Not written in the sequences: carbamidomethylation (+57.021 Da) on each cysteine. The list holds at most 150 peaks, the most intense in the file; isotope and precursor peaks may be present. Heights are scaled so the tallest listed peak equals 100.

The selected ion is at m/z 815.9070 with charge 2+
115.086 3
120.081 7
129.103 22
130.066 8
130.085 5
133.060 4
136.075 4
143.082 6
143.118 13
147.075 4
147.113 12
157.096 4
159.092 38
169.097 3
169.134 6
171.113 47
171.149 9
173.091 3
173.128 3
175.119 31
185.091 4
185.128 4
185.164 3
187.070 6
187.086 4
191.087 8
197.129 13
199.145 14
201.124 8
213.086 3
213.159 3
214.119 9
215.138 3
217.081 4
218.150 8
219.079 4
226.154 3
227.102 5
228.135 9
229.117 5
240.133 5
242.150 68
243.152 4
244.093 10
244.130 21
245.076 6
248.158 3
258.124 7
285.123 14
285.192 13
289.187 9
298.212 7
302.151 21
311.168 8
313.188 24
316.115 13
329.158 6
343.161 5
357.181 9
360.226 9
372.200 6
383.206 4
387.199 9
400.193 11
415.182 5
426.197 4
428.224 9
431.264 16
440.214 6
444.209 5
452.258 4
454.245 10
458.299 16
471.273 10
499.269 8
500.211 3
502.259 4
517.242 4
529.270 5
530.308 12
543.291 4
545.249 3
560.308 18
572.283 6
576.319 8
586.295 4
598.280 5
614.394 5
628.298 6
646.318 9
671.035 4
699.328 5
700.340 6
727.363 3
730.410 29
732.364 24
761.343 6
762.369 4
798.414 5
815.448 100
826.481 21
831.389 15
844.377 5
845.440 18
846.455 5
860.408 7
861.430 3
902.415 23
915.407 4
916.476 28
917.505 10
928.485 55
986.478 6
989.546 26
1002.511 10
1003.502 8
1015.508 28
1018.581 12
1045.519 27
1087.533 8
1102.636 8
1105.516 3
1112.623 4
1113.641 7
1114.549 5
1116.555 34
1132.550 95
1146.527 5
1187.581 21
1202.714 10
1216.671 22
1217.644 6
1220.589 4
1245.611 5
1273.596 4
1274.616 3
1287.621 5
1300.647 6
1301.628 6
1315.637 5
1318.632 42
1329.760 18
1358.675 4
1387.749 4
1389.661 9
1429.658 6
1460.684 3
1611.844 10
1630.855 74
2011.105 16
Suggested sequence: VAAAWSEADGIEAAAAK
Match confidence: almost certain, 99%
Other candidates: none
Mods: none | Chemical formula: C71H111N19O25 | Monoisotopic mass: 1629.7999 Da | Precursor mass error: -0.2 ppm | Intensity explained: 35% | Protein match: Cellulose-binding protein (SRIMR7_24525, A0ABY3Z595) | Residues: 136-152 | Taxon: Streptomyces rimosus
Identified fragments: 1132.55 = y12+, 242.15 = b3+, 171.11 = b2+, 1318.63 = y13+, 159.09 = imm. W, 730.41 = y8+, 916.48 = y10+, 1045.52 = y11+, 313.19 = b4+, 129.10 = y1-H2O+, 845.44 = y9+, 560.31 = y6+, 431.26 = y5+, 143.12 = a2+, 285.19 = a4+, 316.12 = int. EAD, 147.11 = y1+, 244.09 = int. ADG, 471.27 = a5+, 289.19 = y3+, 360.23 = y4+, 214.12 = int. AAA, 1389.66 = y14+, 201.12 = y2-NH3+, 499.27 = b5+, 218.15 = y2+, 1114.55 = y12-H2O+, 343.16 = int. EAAA, 415.18 = int. DGIE, 130.09 = y1-NH3+, 243.15 = b3+ 13C, 586.30 = b6+

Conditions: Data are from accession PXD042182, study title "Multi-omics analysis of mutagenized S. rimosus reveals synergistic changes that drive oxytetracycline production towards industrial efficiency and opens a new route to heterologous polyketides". The biological source of the sample is Streptomyces rimosus subsp. rimosus. The sample: material: cells. Digestion of the proteins employed trypsin. Data acquired on Q Exactive HF. Fragment peaks have been charge-reduced to 1+ wherever their charge could be determined.